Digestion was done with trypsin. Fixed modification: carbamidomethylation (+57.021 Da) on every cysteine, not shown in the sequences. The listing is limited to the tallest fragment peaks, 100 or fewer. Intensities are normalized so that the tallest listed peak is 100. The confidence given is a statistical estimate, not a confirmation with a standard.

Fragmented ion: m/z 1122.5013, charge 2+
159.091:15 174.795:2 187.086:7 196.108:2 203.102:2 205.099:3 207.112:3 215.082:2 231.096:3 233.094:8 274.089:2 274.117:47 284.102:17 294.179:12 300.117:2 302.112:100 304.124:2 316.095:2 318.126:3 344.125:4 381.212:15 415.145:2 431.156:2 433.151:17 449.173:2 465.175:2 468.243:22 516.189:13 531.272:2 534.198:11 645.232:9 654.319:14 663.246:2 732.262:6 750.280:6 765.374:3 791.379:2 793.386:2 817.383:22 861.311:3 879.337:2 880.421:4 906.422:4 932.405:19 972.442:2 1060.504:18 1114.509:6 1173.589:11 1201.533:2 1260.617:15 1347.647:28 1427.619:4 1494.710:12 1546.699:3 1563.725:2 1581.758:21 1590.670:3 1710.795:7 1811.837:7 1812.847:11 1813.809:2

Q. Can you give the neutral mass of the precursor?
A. Using (m/z − 1.00728) × 2, the mass is 2242.988 Da.

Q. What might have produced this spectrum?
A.
* DWMTESFSSLKDYWSSFK [confident, 99%]

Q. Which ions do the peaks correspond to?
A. 294.179: y2 | 381.212: y3 | 468.243: y4 | 654.319: y5 | 817.383: y6 | 932.405: y7 | 1060.504: y8 | 1173.589: y9 | 1260.617: y10 | 1347.647: y11 | 1494.710: y12 | 1581.758: y13 | 791.379: y13^2 | 1710.795: y14 | 1811.837: y15 | 906.422: y15^2 | 302.112: b2 | 433.151: b3 | 534.198: b4 | 663.246: b5 | 1427.619: b12 | 1590.670: b13 | 1563.725: y13-H2O | 284.102: b2-H2O | 415.145: b3-H2O | 516.189: b4-H2O | 645.232: b5-H2O | 732.262: b6-H2O | 879.337: b7-H2O | 274.117: a2 | 203.102: int TE-CO | 205.099: int MT-CO | 215.082: int MT-H2O | 231.096: int TE | 233.094: int MT | 318.126: int WM | 465.175: int DYW | 159.091: imm(W) | 1812.847: y15 iso1

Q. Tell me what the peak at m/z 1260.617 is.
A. The peak at m/z 1260.617 is y10: the last 10 residues (SLKDYWSSFK), charge 1+.

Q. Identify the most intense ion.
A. For m/z 302.112, the assignment is b2: the first 2 residues (DW), charge 1+.

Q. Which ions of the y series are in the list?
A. y2, y3, y4, y5, y6, y7, y8, y9, y10, y11, y12, y13, y14 and y15.